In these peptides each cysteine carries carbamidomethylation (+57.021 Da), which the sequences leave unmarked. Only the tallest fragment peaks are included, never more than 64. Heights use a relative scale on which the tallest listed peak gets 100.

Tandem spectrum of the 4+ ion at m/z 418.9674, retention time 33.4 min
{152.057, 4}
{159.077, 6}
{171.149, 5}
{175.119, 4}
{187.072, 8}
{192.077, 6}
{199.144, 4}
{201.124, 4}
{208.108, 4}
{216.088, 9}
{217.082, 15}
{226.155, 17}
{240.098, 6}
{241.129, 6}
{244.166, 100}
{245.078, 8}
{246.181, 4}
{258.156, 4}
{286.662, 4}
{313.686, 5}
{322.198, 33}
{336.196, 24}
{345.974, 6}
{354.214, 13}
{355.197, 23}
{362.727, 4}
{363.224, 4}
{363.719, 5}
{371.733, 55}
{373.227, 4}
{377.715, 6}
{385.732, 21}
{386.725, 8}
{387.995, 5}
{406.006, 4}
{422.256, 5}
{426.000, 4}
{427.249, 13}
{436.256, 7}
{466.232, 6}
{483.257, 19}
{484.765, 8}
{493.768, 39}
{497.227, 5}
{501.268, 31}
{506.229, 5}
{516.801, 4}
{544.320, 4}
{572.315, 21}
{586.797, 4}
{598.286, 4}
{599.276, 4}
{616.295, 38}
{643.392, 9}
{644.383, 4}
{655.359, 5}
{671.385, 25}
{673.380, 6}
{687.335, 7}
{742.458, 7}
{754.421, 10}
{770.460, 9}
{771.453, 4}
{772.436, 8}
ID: TRKGEVVTDADEQPK, 0.99
Theoretical neutral mass: 1671.8428 Da | Mass error: -1.4 ppm | Intensity explained: 68% | Bonds covered: 9 of 14
Fragment ions: {"159.077": "int(GE-CO)", "171.149": "int(VV-CO)", "187.072": "int(GE)", "199.144": "int(VV)", "201.124": "int(VT)", "217.082": "int(TD)", "226.155": "y2-H2O", "241.129": "b2-NH3", "244.166": "y2", "245.078": "int(DE)", "258.156": "b2", "286.662": "b5(2+)", "336.196": "b6(2+)", "354.214": "y3-H2O", "355.197": "y3-NH3", "385.732": "b7(2+)", "427.249": "b8-H2O(2+)", "436.256": "b8(2+)", "483.257": "y4-H2O", "484.765": "b9-H2O(2+)", "493.768": "b9(2+)", "501.268": "y4", "544.320": "a5", "572.315": "b5", "586.797": "b11(2+)", "598.286": "y5-H2O", "616.295": "y5", "643.392": "a6", "671.385": "b6", "687.335": "y6", "742.458": "a7", "770.460": "b7"}

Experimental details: Species in the dataset: Alteromonas macleodii and Ruegeria pomeroyi DSS-3. Protease for the digest: trypsin. Data acquired on Orbitrap Fusion.